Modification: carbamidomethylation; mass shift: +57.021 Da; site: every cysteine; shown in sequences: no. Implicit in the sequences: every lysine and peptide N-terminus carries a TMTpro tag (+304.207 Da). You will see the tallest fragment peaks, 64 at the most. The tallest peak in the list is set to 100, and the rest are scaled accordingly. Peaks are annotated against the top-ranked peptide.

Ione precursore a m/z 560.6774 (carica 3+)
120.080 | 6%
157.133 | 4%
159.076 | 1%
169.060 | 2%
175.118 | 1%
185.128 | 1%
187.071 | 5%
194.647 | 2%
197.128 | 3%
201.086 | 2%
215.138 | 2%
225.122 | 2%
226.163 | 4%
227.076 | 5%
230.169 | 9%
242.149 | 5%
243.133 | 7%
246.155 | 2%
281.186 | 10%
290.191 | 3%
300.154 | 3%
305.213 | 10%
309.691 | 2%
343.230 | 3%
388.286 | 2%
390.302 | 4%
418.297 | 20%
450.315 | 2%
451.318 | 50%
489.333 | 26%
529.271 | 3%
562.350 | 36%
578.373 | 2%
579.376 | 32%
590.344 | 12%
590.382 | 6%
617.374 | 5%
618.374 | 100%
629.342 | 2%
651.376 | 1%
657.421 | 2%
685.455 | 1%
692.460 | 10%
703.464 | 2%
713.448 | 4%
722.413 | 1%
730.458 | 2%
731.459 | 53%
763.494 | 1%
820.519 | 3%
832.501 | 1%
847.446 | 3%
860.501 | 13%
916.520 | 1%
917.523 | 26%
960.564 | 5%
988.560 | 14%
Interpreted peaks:
y(1) 451.318
y(1) 2+ 226.163
y(2) 579.376
y(2) 2+ 290.191
y(3) 692.460
y(4) 763.494
y(5) 820.519
b(1) 418.297
b(2) 489.333
b(3) 618.374
b(4) 731.459
b(5) 860.501
b(6) 917.523
b(7) 988.560
y(2)-NH3 562.350
b(4)-H2O 713.448
a(1) 390.302
a(3) 590.382
a(4) 703.464
a(5) 832.501
a(7) 960.564
AL-CO internal 157.133
EG-CO internal 159.076
EG-H2O internal 169.060
AL internal 185.128
EG internal 187.071
AE internal 201.086
EL-CO internal 215.138
EL-H2O internal 225.122
LQ internal 242.149
EL internal 243.133
LEG internal 300.154
whole tag 305.213
Rank 1: LAELEGALQK [near certain, 99%]
PTMs: only the fixed ones
Calculated monoisotopic mass: 1679.0115 Da
Error: -0.7 ppm
Precursor neutral mass: 1679.010 Da
Order not fixed by the main ion series: none

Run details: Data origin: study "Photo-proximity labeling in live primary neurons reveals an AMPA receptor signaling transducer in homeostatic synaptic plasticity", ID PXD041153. The biological material was derived from Rattus norvegicus. Photo-proximity labeling with antibody-conjugated flavin photocatalysts was used in live primary rat neurons to biotinylate and recover proteins near the GluA1 subunit of AMPA receptors. Enriched proteins were quantified by TMT multiplexed proteomics to find interactors, leading to a calcium sensor involved in homeostatic plasticity. Digestion of the proteins employed trypsin. The data come from Orbitrap Exploris 480. The peak lists were processed by MaxQuant, which moves fragments of known charge to their 1+ m/z.